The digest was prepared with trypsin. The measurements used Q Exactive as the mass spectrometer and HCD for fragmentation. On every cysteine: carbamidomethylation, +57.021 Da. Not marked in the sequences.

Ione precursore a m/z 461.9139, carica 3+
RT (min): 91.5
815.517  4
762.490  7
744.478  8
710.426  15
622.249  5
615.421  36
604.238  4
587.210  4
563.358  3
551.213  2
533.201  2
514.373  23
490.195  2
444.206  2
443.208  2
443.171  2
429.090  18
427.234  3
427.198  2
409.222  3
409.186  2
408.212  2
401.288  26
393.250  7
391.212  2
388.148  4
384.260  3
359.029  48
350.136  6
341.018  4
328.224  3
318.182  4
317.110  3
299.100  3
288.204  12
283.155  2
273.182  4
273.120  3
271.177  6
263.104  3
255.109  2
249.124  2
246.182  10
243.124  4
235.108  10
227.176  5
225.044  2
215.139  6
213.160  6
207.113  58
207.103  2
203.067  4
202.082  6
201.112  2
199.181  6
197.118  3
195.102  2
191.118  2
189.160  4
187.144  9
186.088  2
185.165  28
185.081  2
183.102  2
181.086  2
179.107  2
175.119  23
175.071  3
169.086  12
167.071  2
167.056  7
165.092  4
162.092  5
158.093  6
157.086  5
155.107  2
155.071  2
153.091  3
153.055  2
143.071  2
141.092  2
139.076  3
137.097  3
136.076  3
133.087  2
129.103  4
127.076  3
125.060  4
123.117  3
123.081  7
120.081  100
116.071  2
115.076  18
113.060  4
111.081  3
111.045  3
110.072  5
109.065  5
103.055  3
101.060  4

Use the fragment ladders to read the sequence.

The neutral mass is 1382.720 Da for the 3+ precursor at m/z 461.9139.

Here is the y series, read from the C-terminus and starting from water plus a proton (19.018):
y1 175.119: +156.101 = R
y2 288.204: +113.085 = L/I
y3 401.288: +113.084 = L/I
y4 514.373: +113.085 = L/I
y5 615.421: +101.048 = T
y6 762.490: +147.069 = F
What remains between the final y ion and the whole peptide (MH+)? 621.24 = a stretch of undetermined residues

From a start of one proton (1.007), the b ions read from the N-terminal end:
b2 235.108: +234.101 = possibly A + Y, or F + S, or H + P (order not shown)
b3 350.136: +115.028 = D
b5 551.213: +201.077 = possibly N + S (order not shown)
b6 622.249: +71.036 = A

From these steps alone: <gap 234.101>D<gap 201.077>AFTLLLR. L is written for L/I.

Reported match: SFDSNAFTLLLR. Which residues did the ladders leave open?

234.101 Da is SF, whose residues add up to 234.100.
201.077 Da is SN, whose residues add up to 201.075.
Peptide mass: 1382.719 Da (calculated).

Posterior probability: 99%
Peak assignments: 120.081 [immonium F], 207.113 [a2], 615.421 [y5], 401.288 [y3], 175.119 [y1], 514.373 [y4], 288.204 [y2], 235.108 [b2], 187.144 [int. TL-CO], 744.478 [y6-H2O], 762.490 [y6], 271.177 [y2-NH3], 202.082 [int. SN], 199.181 [int. LL-CO], 215.139 [int. TL], 158.093 [y1-NH3], 350.136 [b3], 622.249 [b6], 227.176 [int. LL], 203.067 [int. DS], 388.148 [int. DSNA], 604.238 [b6-H2O], 815.517 [y7-H2O], 175.071 [int. DS-CO], 317.110 [int. DSN], 328.224 [int. TLL], 384.260 [y3-NH3], 273.120 [int. SNA], 299.100 [int. DSN-H2O], 263.104 [int. FD], 249.124 [int. FT], 186.088 [int. NA], 551.213 [b5], 255.109 [int. SNA-H2O], 533.201 [b5-H2O]